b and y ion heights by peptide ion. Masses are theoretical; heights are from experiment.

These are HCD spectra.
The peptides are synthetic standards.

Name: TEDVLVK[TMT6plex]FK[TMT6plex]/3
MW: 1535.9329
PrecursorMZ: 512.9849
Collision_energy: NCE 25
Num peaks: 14
231.098 240 b2
346.124 240 b3
376.276 130 y1
440.805 460 y3++
445.193 100 b4
490.339 649 y4++
507.805 40 b7++
523.344 260 y2
546.881 719 y5++
558.277 90 b5
596.415 220 y6++
653.929 999 y7++
657.345 30 b6
718.450 40 y8++

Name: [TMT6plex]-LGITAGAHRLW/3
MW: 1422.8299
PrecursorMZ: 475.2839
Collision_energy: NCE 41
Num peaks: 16
205.097 60 y1
306.174 90 y4++
343.254 230 b1
370.204 20 y6++
400.276 999 b2
474.282 100 y3
513.360 500 b3
611.341 190 y4
614.407 220 b4
682.378 70 y5
685.445 60 b5
739.400 310 y6
742.466 80 b6
810.437 180 y7
813.503 20 b7
911.485 70 y8

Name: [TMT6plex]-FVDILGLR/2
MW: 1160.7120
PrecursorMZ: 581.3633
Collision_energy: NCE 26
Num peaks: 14
175.119 310 y1
288.203 20 y2
345.224 40 y3
377.239 120 b1
458.309 20 y4
476.307 50 b2
571.393 969 y5
591.334 999 b3
686.420 50 y6
704.418 90 b4
785.488 90 y7
817.502 120 b5
874.524 150 b6
987.608 120 b7

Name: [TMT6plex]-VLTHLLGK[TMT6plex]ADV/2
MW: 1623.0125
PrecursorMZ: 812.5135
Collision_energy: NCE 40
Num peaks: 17
329.239 999 b1
442.323 889 b2
543.370 559 b3
660.942 160 b8++
661.408 100 y4
680.429 589 b4
696.461 40 b9++
718.430 430 y5
753.974 190 b10++
793.513 320 b5
831.514 460 y6
906.597 170 b6
944.598 270 y7
963.619 60 b7
1081.657 140 y8
1182.704 90 y9
1295.788 100 y10